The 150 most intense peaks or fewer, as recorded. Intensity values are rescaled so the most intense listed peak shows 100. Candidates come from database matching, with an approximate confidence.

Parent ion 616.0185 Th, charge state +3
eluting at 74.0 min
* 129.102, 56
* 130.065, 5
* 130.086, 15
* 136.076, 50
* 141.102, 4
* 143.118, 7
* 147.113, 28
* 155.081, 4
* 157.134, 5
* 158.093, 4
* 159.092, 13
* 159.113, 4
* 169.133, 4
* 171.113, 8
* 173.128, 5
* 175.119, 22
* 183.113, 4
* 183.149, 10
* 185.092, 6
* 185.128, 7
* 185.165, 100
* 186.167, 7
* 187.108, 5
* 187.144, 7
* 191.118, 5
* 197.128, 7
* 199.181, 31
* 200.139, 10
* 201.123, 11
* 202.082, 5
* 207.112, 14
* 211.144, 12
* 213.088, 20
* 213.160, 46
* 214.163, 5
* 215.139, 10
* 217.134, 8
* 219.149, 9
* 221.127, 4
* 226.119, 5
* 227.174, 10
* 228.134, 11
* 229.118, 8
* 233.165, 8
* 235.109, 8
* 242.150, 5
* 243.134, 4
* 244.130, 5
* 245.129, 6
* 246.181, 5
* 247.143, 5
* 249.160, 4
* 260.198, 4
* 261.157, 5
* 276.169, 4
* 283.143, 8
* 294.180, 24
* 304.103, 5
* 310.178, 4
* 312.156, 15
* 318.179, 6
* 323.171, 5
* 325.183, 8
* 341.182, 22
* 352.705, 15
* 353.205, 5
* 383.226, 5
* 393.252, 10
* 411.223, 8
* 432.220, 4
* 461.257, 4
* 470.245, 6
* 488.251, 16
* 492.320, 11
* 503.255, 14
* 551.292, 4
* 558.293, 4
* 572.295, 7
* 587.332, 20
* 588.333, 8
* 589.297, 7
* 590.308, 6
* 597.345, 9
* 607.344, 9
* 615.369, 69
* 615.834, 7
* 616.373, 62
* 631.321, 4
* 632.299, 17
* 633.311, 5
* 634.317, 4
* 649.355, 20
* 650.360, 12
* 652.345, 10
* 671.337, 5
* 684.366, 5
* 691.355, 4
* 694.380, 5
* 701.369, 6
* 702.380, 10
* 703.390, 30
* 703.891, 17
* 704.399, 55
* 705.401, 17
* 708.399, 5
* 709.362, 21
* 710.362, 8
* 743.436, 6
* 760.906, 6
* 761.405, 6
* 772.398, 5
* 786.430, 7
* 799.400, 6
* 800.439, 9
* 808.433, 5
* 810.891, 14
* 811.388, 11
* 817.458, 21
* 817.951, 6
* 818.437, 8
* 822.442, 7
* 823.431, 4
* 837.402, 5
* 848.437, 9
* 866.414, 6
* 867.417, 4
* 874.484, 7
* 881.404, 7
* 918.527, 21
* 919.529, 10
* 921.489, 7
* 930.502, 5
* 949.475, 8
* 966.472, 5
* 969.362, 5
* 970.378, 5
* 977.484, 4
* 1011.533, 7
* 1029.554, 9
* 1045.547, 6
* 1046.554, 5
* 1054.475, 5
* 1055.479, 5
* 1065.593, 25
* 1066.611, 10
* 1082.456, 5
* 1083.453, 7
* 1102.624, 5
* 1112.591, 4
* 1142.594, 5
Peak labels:
y(1) 147.113
y(2) 294.180
y(3) 393.252
y(3)++ 197.128
y(4) 492.320
y(5) 607.344
y(6) 704.399
y(6)++ 352.705
y(8) 918.527
y(9) 1065.593
y(10)++ 597.345
y(12)++ 703.390
y(13)++ 760.906
y(14)++ 817.458
b(2) 213.160
b(9) 1029.554
y(1)-H2O 129.102
y(1)-NH3 130.086
y(2)-H2O 276.169
y(5)-NH3 590.308
y(12)-H2O++ 694.380
y(14)-H2O++ 808.433
b(9)-H2O 1011.533
a(2) 185.165
internal-PDV 312.156
internal-PDK 341.182
internal-PDVV 411.223
internal-PDKF 488.251
internal-PDVVF 558.293
internal-PDKFT 589.297
internal-PDKFTL 702.380
a(2) isotope 186.167
b(2) isotope 214.163
y(6)++ isotope 353.205
y(12)++ isotope 703.891
y(6) isotope 705.401
y(13)++ isotope 761.405
y(8) isotope 919.529
ID: VILDPDKFTLPDVVFK
Probability: 0.99
Runners-up: nothing close
Monoisotopic mass: 1845.0288 Da | Intensity explained: 40% | Measured neutral mass: 1845.034 Da | Order not fixed by the main ion series: V1-I2, P5-D6

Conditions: This one is from Maribacter sp. MAR_2009_72. Cells pelleted, bead-beating lysis, short SDS-PAGE run, in-gel trypsin digestion, C18 desalting; EASY-nLC 1200 with self-packed C18 column, 85 min gradient, Q Exactive HF data-dependent top 15 acquisition, label-free quantification. The sample: strain: MAR_2009_72 (DSM 29384); material: cells; medium: HaHa_100V with 0.3 g/L casamino acids; treatment: galactose; dose: 2 g/L; time: harvest at OD600 0.25. Digestion protease: trypsin. MS2 spectra: HCD, acquired on Q Exactive HF.